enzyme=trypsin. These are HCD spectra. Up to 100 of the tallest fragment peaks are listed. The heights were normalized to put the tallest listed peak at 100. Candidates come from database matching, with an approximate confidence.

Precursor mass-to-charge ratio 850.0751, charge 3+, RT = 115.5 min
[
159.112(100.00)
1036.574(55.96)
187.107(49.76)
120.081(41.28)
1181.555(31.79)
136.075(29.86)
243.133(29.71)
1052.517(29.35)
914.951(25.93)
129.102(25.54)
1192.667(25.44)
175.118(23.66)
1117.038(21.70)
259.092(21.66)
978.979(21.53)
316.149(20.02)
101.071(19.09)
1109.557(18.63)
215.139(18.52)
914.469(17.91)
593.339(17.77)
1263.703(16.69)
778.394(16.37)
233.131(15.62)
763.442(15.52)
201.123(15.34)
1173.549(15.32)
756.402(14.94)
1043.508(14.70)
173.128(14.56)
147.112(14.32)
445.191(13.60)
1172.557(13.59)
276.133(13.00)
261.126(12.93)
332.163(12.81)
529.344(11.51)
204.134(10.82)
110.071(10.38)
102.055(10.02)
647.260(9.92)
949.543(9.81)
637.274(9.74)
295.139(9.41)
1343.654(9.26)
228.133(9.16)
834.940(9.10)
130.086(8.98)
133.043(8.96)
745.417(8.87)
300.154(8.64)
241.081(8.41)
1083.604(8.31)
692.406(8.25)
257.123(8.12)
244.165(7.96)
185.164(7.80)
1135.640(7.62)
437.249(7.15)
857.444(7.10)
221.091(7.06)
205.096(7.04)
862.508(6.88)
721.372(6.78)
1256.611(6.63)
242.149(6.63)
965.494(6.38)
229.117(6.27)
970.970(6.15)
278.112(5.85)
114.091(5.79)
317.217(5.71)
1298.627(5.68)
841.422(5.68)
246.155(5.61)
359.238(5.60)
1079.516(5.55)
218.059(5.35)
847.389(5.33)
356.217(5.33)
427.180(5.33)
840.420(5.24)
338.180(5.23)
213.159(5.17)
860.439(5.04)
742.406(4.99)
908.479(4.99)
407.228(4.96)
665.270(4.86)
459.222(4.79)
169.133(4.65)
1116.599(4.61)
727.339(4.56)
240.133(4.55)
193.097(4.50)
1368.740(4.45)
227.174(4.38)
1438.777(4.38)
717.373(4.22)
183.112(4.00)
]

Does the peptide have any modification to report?
Yes, carbamidomethylation on C7.

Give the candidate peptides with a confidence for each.
SVEEFQC(+57.02)LNRIEEGTYGVVYR (99%)

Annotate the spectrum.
{"y1": 175.118, "y2": 338.180, "y3": 437.249, "y5": 593.339, "y6": 756.402, "y7": 857.444, "y8": 914.469, "y9": 1043.508, "y10": 1172.557, "y12^2": 721.372, "y13^2": 778.394, "y14^2": 834.940, "y15^2": 914.951, "y16^2": 978.979, "y17^2": 1052.517, "y18^2": 1117.038, "y19^2": 1181.555, "b2": 187.107, "b3": 316.149, "b4": 445.191, "y7-NH3": 840.420, "b4-H2O": 427.180, "a2": 159.112, "internal YG-CO": 193.097, "internal VE-CO": 201.123, "internal IE-CO": 215.139, "internal YG": 221.091, "internal LN": 228.133, "internal VE": 229.117, "internal EE-H2O": 241.081, "internal IE": 243.133, "internal EE": 259.092, "internal FQ": 276.133, "imm Q": 101.071, "imm E": 102.055, "imm F": 120.081, "imm C(cam)": 133.043, "imm Y": 136.075, "y7-NH3 M+1": 841.422}

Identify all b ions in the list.
b2, b3 and b4.

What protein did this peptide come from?
Cyclin-dependent kinase 11A (CDK11A, Q9UQ88), residues 422 to 442; the same sequence is also encoded elsewhere (other genes: 1).

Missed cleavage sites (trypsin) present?
Yes, 1; the enzyme did not cut after R10.

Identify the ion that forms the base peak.
For m/z 159.112, the assignment is a2: the first 2 residues (SV), charge 1+, minus CO.